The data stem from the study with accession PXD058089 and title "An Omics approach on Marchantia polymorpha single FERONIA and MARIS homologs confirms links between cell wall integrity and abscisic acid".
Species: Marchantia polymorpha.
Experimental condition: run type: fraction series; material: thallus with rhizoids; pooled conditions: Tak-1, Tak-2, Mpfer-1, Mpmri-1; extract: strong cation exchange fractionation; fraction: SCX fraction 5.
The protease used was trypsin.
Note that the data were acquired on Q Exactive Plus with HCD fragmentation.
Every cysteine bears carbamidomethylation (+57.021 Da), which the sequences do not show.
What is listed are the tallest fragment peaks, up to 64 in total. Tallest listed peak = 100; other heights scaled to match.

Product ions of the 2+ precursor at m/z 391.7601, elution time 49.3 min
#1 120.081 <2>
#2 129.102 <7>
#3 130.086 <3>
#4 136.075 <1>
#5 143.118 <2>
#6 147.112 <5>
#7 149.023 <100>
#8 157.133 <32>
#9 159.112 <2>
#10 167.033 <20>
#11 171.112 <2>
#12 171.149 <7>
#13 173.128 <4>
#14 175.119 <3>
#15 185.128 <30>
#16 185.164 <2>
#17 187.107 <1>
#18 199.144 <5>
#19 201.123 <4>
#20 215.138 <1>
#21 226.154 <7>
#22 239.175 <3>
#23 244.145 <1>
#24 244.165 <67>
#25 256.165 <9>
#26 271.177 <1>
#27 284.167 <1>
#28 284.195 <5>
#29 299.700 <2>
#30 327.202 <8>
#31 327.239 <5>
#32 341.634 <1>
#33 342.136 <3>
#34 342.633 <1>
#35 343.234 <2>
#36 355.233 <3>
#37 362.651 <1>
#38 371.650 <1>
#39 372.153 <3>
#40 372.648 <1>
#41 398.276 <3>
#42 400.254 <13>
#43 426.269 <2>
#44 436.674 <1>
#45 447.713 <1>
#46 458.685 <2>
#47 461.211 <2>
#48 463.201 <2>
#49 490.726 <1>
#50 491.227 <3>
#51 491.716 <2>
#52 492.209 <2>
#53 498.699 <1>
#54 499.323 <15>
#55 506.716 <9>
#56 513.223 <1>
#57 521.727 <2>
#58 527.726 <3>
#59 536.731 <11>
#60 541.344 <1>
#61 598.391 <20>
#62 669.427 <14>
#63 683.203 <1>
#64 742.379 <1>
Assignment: LAVVGVPK (prob. 99%)
Modifications: none
Elemental formula: C37H67N9O9
Precursor mass error: -0.7 ppm
Matched intensity: 55%
Bond coverage: 7 of 7
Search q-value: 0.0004
Neutral mass: 781.506 Da
Interpreted peaks: 147.112 [y1+]; 244.165 [y2+]; 343.234 [y3+]; 400.254 [y4+]; 499.323 [y5+]; 598.391 [y6+]; 299.700 [y6++]; 669.427 [y7+]; 185.128 [b2+]; 284.195 [b3+]; 129.102 [y1-H2O+]; 130.086 [y1-NH3+]; 226.154 [y2-H2O+]; 157.133 [a2+]; 143.118 [internal AV-CO]; 171.112 [internal AV]; 171.149 [internal VV-CO]; 199.144 [internal VV]; 256.165 [internal VVG]; 327.202 [internal AVVG]; 355.233 [internal VVGV]